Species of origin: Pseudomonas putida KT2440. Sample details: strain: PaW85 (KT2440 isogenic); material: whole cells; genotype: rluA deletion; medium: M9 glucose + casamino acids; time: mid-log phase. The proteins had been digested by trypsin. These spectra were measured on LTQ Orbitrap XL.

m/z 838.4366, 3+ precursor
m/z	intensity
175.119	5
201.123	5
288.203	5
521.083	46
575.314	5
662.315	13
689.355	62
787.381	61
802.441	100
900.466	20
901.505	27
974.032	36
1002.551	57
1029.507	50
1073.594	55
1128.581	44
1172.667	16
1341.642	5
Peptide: TTYSNPPTHGATIVATVLNSAELR
Estimated confidence: 90%
Modifications: none; Chemical formula: C109H177N31O37; Share of listed intensity explained: 64%; Backbone bonds with an ion: 10 of 23; Protein: Aminotransferase (tyrB, Q88LG1); Position in protein: 283-306; Protein's organism: Pseudomonas putida; Neutral mass: 2512.288 Da; Stretches of unproven order: T1-N5, P6-I13, S20-E22
Assigned peaks:
175.119	5	y1
201.123	5	int(TV)
288.203	5	y2
521.083	46	?
575.314	5	y5
662.315	13	b13-H2O²⁺
689.355	62	y6
787.381	61	?
802.441	100	y7
900.466	20	?
901.505	27	y8
974.032	36	y19²⁺
1002.551	57	y9
1029.507	50	?
1073.594	55	y10
1128.581	44	?
1172.667	16	y11
1341.642	5	b13
Likely also present: DSFSLVELPEDGLEK [z=2] - y7 = 787.381; y8 = 900.466; y9 = 1029.507; y10 = 1128.581